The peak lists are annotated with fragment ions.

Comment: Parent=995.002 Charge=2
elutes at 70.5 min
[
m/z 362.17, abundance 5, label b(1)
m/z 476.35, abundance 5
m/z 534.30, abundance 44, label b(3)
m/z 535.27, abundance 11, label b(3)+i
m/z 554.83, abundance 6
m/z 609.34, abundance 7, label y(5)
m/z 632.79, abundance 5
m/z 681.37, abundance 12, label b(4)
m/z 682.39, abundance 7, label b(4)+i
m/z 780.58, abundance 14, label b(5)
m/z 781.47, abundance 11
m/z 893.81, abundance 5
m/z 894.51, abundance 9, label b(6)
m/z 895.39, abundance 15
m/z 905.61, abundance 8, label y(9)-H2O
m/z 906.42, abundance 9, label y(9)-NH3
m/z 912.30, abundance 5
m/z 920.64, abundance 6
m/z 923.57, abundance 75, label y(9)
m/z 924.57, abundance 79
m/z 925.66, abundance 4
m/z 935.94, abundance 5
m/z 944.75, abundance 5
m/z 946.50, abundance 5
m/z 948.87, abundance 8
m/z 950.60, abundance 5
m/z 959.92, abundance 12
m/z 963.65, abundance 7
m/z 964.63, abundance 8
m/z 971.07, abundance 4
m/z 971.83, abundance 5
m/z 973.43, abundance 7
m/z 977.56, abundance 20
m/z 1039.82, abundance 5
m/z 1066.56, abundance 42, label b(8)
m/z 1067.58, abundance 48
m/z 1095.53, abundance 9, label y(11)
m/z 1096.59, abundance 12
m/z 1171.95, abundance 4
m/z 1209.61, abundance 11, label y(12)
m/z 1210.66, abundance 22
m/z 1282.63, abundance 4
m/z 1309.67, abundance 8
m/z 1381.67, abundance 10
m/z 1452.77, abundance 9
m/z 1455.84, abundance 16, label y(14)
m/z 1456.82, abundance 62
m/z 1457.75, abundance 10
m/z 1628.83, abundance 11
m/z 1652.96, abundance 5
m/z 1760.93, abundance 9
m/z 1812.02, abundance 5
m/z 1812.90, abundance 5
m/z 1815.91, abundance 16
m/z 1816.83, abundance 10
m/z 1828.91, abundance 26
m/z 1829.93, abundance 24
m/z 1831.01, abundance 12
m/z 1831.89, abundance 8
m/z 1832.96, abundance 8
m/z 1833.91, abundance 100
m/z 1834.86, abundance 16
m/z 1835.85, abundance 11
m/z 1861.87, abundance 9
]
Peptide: (+304.21)-GGDFVNGDGTGVASIYR (90%)
Modified residues: a TMTpro tag on the N-terminus | Calculated monoisotopic mass: 1987.9924 Da | Share of listed intensity explained: 28% | Bonds covered: 7 of 16 | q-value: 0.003 | Measured neutral mass: 1987.989 Da | Peptide ends: one end was not made by the enzyme

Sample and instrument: The sample originates from Homo sapiens. Conditions of this sample: strain: HEK293T; material: cell lysate, soluble fraction after heating; treatment: thermal gradient 42-62 °C (PISA); fraction: 2. Proteolysis was carried out with trypsin. How were the spectra acquired? On Orbitrap Eclipse, using CID. The fragment scans are low resolution (about ±0.5 m/z).